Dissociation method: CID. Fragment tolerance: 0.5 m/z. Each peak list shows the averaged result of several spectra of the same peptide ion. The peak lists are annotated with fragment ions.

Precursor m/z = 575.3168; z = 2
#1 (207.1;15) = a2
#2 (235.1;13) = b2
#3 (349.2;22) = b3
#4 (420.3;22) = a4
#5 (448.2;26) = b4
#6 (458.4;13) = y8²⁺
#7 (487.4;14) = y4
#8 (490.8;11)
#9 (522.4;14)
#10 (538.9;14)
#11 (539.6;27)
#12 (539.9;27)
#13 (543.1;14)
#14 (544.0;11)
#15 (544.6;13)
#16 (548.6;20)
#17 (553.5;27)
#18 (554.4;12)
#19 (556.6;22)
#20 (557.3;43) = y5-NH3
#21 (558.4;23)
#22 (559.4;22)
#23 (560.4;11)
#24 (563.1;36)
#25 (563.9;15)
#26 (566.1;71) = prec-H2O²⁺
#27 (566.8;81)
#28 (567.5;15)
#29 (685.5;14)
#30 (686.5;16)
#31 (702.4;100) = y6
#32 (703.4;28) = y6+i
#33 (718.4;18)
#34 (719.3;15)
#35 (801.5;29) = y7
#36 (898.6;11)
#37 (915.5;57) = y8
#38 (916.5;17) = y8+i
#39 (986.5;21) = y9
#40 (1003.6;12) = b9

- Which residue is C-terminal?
  K, that is, lysine.

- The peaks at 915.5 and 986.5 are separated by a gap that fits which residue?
  It works out to 71.0, which fits alanine (A) (residue mass 71.0).

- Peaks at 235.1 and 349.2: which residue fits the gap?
  The gap equals 114.1 and corresponds to asparagine (N), which has a residue mass of 114.0.

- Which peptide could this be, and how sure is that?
  YANVQSNLIK (0.99)

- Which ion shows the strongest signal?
  m/z 702.4: y6, the last 6 residues (QSNLIK), charge 1+.

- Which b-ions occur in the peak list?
  b2, b3, b4 and b9.